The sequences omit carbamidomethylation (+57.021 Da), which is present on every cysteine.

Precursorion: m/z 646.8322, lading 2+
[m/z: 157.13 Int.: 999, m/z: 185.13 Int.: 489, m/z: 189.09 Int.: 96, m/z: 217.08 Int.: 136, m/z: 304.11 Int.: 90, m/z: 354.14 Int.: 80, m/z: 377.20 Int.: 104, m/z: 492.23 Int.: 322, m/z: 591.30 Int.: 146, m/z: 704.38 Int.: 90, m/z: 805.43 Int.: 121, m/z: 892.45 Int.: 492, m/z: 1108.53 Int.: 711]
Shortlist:
1. AISESTLVDTEK 99%
PTMs: none
Chemical formula: C54H93N13O23
Mass error: -0.7 ppm
Matched intensity: 98%
Labelled peaks:
y3+ 377.20
y4+ 492.23
y5+ 591.30
y6+ 704.38
y7+ 805.43
y8+ 892.45
y10+ 1108.53
b2+ 185.13
a2+ 157.13
internal ST 189.09
internal SE 217.08
internal SES 304.11

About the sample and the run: The digest was prepared with trypsin. These spectra were measured on Q Exactive.